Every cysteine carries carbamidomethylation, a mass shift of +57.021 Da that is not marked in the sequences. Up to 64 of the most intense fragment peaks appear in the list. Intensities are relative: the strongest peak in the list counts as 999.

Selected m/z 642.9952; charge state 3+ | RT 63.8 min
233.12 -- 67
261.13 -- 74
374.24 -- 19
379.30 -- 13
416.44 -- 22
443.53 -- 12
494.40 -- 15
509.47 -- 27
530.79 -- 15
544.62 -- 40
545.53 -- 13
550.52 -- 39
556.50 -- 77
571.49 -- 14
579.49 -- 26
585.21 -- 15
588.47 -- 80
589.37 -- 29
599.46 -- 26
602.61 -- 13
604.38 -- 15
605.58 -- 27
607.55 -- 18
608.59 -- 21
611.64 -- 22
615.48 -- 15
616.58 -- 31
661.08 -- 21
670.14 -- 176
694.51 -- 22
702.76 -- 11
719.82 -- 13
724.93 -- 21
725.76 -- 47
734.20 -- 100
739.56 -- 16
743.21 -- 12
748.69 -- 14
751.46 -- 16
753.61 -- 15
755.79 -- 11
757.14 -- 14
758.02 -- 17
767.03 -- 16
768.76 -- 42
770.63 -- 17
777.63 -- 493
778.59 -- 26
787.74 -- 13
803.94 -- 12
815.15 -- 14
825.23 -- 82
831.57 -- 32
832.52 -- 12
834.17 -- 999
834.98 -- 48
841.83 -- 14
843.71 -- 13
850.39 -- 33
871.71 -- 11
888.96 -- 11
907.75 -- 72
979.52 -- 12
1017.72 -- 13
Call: LFLSQYSASVHSLDGFR
Conf.: 99%
Calculated monoisotopic mass: 1925.9636 Da
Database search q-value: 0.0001
Protein: Acidic fibroblast growth factor intracellular-binding protein (Fibp, Q9JI19)
Organism: Mus musculus
Residues the ladder does not order: S7-A8, S9-V10, S12-R17
Peak identities: 233.12: a2+ | 261.13: b2+ | 416.44: y7++ | 509.47: y9++ | 556.50: y15+++ | 579.49: y11-H2O++ | 588.47: y11++ | 605.58: y16+++ | 670.14: y12++ | 694.51: y6+ | 724.93: y13-H2O++ | 734.20: y13++ | 777.63: y14++ | 825.23: y15-H2O++ | 831.57: y7+ | 832.52: y7+ iso1 | 834.17: y15++ | 907.75: y16++

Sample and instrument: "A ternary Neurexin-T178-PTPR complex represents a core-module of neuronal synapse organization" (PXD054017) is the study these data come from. The study covers Mus musculus and Rattus norvegicus. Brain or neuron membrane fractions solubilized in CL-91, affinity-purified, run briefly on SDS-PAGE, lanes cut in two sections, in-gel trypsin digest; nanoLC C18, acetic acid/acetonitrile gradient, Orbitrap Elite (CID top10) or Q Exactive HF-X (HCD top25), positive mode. Recorded for this sample: material: brain membrane fraction; treatment: affinity purification with anti-NRX1-3; method: Orbitrap Elite, CID top10. Digestion was done with trypsin. Low-resolution MS/MS; allow 0.5 m/z on fragment masses.